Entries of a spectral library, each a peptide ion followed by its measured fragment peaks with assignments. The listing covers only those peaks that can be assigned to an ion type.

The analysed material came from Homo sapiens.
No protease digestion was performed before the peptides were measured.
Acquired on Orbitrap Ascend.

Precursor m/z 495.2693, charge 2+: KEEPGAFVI
- 120.081 1766 (imm F)
- 132.102 1841 (y1+)
- 226.119 388 (internal PGA)
- 231.171 926 (y2+)
- 373.188 850 (internal PGAF)
- 387.187 537 (b3+)
- 472.255 423 (internal PGAFV)
- 612.299 3228 (b6+)
- 731.372 603 (a7+)
- 741.357 1019 (b7-H2O+)
- 759.368 10000 (b7+)
- 830.440 469 (a8+)
- 858.438 4592 (b8+)
Assignment confidence: 98%

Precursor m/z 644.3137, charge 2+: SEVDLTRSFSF
- 120.081 2129 (imm F)
- 166.087 1492 (y1+)
- 189.087 3887 (a2+)
- 217.082 4509 (b2+)
- 253.119 3103 (y2+)
- 316.151 613 (b3+)
- 431.177 602 (b4+)
- 744.371 4329 (y6+)
- 801.412 561 (b7+)
- 857.455 2196 (y7+)
- 972.480 10000 (y8+)
- 1007.518 902 (a9+)
- 1035.515 2666 (b9+)
- 1071.552 7925 (y9+)
- 1122.539 1100 (b10+)
Assignment confidence: 99%